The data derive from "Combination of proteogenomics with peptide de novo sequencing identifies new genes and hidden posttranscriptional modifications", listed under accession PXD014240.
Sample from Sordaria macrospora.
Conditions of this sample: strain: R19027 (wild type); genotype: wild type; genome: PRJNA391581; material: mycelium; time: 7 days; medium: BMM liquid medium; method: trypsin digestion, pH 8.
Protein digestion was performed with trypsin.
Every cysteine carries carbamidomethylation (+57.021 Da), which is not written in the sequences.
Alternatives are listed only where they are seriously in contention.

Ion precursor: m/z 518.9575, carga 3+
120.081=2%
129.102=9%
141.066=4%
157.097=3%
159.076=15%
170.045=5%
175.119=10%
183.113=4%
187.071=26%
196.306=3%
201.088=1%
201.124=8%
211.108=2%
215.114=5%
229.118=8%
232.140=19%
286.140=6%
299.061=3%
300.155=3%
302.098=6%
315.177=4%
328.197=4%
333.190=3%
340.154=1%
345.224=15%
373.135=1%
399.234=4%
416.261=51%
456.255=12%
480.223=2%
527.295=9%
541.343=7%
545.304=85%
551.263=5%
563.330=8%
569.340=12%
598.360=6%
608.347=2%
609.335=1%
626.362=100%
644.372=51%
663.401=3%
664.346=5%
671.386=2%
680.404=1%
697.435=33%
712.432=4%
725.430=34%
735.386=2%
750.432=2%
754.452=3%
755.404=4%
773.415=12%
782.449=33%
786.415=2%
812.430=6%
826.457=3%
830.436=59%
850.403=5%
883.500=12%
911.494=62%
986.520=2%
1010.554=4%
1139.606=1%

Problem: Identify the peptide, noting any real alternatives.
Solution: RELGLGVGEVEALGR
Chance of being right: 99%

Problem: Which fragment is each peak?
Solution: int(GV-CO) = 129.102; int(GV) = 157.097; int(GE-CO) = 159.076; y(1) = 175.119; int(GE) = 187.071; int(EA) = 201.088; int(EV-CO) = 201.124; int(EV-H2O) = 211.108; y(2)-NH3 = 215.114; int(EV) = 229.118; y(2) = 232.140; int(VGE) = 286.140; int(ELG) = 300.155; y(3)-NH3 = 328.197; y(3) = 345.224; b(3) = 399.234; y(4) = 416.261; b(4) = 456.255; y(5)-H2O = 527.295; a(5) = 541.343; y(5) = 545.304; b(5) = 569.340; b(6)-H2O = 608.347; b(6)-NH3 = 609.335; b(6) = 626.362; y(6) = 644.372; a(7) = 697.435; b(7) = 725.430; a(8) = 754.452; y(7)-H2O = 755.404; y(7) = 773.415; b(8) = 782.449; y(8)-H2O = 812.430; y(8) = 830.436; a(9) = 883.500; b(9) = 911.494; y(10) = 986.520; b(10) = 1010.554; b(11) = 1139.606